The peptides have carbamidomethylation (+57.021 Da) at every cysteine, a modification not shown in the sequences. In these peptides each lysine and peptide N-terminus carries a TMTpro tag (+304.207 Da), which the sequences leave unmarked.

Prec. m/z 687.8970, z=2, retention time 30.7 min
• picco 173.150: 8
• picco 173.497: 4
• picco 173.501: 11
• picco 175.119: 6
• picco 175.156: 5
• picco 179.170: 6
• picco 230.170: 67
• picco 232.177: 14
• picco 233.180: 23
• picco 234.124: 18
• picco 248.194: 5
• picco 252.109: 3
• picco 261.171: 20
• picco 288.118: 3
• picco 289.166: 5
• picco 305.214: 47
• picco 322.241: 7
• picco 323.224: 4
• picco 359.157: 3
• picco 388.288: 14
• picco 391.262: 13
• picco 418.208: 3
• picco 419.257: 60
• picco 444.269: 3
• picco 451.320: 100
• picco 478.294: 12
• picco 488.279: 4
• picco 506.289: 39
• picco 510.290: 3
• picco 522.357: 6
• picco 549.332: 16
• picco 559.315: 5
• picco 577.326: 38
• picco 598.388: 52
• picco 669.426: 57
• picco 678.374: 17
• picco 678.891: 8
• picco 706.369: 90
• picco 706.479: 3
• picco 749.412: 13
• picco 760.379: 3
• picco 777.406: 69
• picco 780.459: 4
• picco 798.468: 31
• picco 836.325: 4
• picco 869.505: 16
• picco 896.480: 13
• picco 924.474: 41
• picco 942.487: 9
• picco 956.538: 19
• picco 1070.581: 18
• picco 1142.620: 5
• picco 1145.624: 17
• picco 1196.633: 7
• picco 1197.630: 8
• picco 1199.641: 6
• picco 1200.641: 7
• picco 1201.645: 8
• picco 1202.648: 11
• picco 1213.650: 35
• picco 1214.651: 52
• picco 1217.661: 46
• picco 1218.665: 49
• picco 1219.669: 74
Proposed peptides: {"NSAEAFK": "99%"}
Monoisotopic mass: 1373.7800 Da
Precursor error: -0.4 ppm
Explained intensity: 56%
Observed mass: 1373.779 Da
Order not shown by the fragments: none
Identified fragments:
288.118,int SAE
305.214,intact tag
359.157,int SAEA
391.262,a1
419.257,b1
451.320,y1
478.294,a2
488.279,b2-18
506.289,b2
549.332,a3
559.315,b3-18
577.326,b3
598.388,y2
669.426,y3
678.374,a4
678.891,precursor-18^2
706.369,b4
749.412,a5
760.379,b5-17
777.406,b5
780.459,y4-18
798.468,y4
869.505,y5
896.480,a6
924.474,b6
956.538,y6

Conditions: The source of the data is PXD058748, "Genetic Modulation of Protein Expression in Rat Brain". The sample analysed here came from Rattus norvegicus. The sample: material: whole brain. The protease here was trypsin. Fragmentation by HCD; spectra measured on Orbitrap Fusion.